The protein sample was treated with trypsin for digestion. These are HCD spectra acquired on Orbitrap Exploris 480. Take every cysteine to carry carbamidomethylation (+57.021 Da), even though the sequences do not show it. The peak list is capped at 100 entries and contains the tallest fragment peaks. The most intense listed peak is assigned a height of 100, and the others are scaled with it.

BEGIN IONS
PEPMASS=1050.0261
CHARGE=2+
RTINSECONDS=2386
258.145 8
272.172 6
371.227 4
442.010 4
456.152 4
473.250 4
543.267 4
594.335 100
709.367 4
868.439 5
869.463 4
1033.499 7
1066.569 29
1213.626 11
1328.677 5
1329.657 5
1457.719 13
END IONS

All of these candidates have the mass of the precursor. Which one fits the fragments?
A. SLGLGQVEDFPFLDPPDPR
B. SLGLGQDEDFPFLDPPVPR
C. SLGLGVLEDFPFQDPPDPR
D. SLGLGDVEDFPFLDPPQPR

D, peptide SLGLGDVEDFPFLDPPQPR. How many b and y ions does each candidate match? 3 for A, 3 for B, 3 for C and 11 for D.

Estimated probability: 0.99
Peak labels:
mz,ion
258.15,b(3)
272.17,y(2)
371.23,b(4)
543.27,b(6)
594.34,y(5)
709.37,y(6)
1033.50,b(10)
1066.57,y(9)
1213.63,y(10)
1328.68,y(11)
1457.72,y(12)